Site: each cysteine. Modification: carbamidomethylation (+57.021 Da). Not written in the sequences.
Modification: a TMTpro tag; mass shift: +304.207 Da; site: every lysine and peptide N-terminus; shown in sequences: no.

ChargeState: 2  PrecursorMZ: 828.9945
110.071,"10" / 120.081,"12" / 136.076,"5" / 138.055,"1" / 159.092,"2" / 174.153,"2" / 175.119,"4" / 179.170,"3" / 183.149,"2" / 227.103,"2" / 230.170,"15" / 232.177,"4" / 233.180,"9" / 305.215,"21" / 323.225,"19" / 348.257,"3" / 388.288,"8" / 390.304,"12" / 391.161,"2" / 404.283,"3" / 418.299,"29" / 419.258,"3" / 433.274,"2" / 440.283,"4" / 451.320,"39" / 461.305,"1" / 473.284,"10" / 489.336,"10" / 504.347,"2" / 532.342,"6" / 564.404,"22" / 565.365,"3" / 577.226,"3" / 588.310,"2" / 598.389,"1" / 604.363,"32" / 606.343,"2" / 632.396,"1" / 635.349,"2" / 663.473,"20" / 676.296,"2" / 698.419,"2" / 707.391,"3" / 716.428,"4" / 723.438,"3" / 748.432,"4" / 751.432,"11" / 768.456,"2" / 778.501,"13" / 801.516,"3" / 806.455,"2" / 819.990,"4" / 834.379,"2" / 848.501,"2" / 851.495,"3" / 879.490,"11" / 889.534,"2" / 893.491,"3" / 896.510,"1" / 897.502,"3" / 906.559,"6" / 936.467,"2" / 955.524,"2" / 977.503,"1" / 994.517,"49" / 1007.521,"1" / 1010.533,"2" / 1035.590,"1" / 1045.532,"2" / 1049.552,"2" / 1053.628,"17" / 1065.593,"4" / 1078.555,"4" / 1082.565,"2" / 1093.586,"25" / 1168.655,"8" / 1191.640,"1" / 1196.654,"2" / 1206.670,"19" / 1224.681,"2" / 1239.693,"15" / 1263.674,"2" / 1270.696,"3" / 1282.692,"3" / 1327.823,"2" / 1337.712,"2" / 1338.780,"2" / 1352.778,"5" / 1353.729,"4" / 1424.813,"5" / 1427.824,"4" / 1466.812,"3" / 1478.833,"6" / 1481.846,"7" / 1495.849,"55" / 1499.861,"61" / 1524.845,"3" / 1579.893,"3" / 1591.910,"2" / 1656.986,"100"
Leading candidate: IADFQDVLK (high, 99%)
Mass error: +0.1 ppm | Backbone bonds with an ion: 8 of 8 | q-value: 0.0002 | Neutral mass: 1655.974 Da
Annotated peaks: {"120.08": "imm(F)", "305.22": "whole tag", "390.30": "a(1)", "391.16": "internal-DFQ", "418.30": "b(1)", "451.32": "y(1)", "489.34": "b(2)", "564.40": "y(2)", "604.36": "b(3)", "663.47": "y(3)", "723.44": "a(4)", "751.43": "b(4)", "778.50": "y(4)", "819.99": "parent-H2O++", "851.50": "a(5)", "879.49": "b(5)", "889.53": "y(5)-NH3", "906.56": "y(5)", "994.52": "b(6)", "1053.63": "y(6)", "1065.59": "a(7)", "1093.59": "b(7)", "1168.66": "y(7)", "1206.67": "b(8)", "1239.69": "y(8)", "1656.99": "parent"}

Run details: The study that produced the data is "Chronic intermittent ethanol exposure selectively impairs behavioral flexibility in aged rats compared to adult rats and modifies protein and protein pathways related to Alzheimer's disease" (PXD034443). Sample species: Rattus norvegicus. Conditions of this sample: material: hippocampus; time: aged (70 weeks old at start); tmt mix: ethanol gavage and water gavage rats; fraction: 6. The protein sample was treated with trypsin for digestion. Which instrument? Q Exactive HF.